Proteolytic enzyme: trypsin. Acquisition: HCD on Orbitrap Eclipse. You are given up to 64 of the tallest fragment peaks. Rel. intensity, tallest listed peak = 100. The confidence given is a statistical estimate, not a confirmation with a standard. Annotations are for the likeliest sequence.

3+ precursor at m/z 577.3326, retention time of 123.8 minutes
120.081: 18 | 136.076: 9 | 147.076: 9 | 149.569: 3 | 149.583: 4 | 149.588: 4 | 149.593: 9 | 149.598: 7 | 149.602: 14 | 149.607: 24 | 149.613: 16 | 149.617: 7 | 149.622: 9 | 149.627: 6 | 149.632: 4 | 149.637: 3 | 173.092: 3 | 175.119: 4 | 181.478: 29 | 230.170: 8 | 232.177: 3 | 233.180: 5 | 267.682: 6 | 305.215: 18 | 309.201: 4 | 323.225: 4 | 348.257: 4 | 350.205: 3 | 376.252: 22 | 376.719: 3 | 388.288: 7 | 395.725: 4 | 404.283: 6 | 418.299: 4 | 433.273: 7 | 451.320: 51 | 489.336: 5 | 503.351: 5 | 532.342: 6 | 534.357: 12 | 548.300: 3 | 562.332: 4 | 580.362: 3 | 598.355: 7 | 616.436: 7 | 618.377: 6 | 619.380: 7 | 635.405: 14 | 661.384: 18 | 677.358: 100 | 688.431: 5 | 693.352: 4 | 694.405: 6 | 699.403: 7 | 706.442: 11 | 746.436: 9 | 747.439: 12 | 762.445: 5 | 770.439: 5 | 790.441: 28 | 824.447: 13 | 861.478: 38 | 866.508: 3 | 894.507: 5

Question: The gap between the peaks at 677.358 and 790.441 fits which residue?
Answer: Taking the difference yields 113.083, in agreement with leucine or isoleucine (L/I), residue mass 113.084.

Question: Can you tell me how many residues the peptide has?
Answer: Its length is 10 residues.

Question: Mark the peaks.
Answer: y1 (451.320) | y2 (598.355) | y3 (699.403) | y3++ (350.205) | y4 (770.439) | b1 (376.252) | b2 (562.332) | b3 (677.358) | b4 (790.441) | b5 (861.478) | y2-CH4SO (534.357) | y3-CH4SO (635.405) | y4-CH4SO (706.442) | y4-H2O++ (376.719) | a1 (348.257) | a4 (762.445) | tag ion (305.215)

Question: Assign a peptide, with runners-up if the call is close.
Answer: [TMTpro]-AWDIAVATM[Oxidation]K[TMTpro]
Certainty: 99%
Also possible: none

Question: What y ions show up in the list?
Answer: y1, y2, y3 and y4.

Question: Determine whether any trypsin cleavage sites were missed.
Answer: Zero.

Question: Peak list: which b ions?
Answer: b1, b2, b3, b4 and b5.